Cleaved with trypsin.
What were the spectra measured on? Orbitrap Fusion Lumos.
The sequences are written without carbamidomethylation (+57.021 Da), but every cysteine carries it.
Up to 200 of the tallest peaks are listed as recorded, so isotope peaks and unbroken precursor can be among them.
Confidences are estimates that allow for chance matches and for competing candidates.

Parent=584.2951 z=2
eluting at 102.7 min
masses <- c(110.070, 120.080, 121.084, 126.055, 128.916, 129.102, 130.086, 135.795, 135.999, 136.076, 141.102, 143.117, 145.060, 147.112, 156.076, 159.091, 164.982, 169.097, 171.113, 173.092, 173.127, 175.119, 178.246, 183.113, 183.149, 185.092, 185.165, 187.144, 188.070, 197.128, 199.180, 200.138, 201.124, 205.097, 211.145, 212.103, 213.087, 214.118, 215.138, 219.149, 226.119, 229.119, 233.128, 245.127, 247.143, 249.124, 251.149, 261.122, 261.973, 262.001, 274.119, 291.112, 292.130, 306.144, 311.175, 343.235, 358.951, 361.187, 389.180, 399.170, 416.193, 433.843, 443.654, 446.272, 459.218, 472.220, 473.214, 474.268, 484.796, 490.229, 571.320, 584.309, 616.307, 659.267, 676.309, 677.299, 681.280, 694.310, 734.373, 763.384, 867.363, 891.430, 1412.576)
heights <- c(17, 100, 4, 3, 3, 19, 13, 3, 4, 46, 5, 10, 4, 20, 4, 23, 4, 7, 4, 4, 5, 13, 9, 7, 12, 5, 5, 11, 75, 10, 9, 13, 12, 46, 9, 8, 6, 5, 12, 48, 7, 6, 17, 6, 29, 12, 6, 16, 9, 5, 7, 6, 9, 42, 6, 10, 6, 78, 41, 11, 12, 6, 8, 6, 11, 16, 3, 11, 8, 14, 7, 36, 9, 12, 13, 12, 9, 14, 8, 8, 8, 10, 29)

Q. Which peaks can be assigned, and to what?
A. 120.080 -> imm. F | 121.084 -> imm. F+i | 136.076 -> imm. Y | 159.091 -> imm. W | 183.149 -> int LP-28 | 205.097 -> y1 | 211.145 -> int LP | 214.118 -> int VN | 219.149 -> a2 | 233.128 -> int PY-28 | 247.143 -> b2 | 261.122 -> int PY | 292.130 -> int YQ | 306.144 -> y2 | 361.187 -> b3 | 389.180 -> int PYQ | 416.193 -> y3-18 | 446.272 -> a4 | 474.268 -> b4 | 490.229 -> int PYQT | 571.320 -> b5 | 676.309 -> y5-18 | 677.299 -> y5-17 | 694.310 -> y5 | 734.373 -> b6

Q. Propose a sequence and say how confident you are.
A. FVNLPYQTW
Probability correct: 99%
Alternatives: none found

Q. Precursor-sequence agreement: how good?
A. Against the calculated m/z of 584.2953, the error is -0.3 ppm.

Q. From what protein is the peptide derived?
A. CASC1 C-terminal domain-containing protein (g.5123, A0A1B6FPG4, Cuerna arida), residues 502 to 510.